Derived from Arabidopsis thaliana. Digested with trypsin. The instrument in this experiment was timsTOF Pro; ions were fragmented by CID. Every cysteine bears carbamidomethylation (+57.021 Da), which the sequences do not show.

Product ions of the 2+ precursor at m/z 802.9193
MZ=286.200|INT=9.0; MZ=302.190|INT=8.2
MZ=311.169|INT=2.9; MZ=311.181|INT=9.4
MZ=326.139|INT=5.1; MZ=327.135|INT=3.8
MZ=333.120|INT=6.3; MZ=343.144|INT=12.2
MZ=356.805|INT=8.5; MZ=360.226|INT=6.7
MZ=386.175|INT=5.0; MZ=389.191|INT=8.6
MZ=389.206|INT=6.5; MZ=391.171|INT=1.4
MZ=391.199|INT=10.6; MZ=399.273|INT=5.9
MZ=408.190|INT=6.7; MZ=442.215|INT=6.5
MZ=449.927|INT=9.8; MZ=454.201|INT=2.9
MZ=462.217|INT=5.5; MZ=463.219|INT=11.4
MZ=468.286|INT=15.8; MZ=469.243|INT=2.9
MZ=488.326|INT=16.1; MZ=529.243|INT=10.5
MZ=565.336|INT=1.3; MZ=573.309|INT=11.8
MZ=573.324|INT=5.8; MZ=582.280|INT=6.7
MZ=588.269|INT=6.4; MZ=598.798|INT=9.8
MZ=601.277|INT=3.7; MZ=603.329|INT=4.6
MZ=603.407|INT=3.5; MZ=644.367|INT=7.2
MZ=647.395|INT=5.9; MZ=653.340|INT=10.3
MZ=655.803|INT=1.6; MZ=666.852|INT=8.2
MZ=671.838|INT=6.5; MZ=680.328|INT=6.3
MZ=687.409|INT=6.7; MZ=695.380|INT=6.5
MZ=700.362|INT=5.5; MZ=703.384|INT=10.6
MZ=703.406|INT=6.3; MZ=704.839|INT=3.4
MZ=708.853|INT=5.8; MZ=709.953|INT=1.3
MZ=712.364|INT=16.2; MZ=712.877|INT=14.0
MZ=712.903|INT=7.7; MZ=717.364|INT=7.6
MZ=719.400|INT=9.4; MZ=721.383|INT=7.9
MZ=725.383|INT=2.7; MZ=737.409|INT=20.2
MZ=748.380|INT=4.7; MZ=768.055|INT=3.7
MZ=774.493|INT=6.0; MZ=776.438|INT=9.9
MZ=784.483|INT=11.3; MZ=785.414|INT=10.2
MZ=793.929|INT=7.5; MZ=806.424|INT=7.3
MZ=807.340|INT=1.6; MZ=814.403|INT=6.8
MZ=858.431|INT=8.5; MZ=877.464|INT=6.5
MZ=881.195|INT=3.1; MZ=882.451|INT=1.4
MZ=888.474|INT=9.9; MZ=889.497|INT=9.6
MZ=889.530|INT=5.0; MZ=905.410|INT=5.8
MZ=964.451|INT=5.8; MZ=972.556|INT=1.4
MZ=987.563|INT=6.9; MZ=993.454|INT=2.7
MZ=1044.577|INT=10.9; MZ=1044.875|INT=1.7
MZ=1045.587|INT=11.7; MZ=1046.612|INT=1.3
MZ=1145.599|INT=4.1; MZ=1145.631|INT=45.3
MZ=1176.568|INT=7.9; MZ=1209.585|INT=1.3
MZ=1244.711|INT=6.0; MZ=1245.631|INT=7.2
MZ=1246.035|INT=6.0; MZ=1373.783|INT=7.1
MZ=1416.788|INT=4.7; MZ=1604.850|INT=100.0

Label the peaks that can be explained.
343.14	b4-H2O+
360.23	y3+
442.22	b5-H2O+
488.33	y4+
573.31	y11++
671.84	b14-NH3++
680.33	b14++
717.36	b8+
737.41	y15++
793.93	p-H2O++
888.47	y8+
987.56	y9+
1044.58	y10+
1045.59	y10+ 13C
1145.63	y11+
1244.71	y12+
1245.63	b13+
1416.79	y14+
1604.85	p+

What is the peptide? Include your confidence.
MGATVTGVDAVDKNVK
Estimated confidence: 0.99
Close rivals: -

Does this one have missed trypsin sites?
1 found, after K13.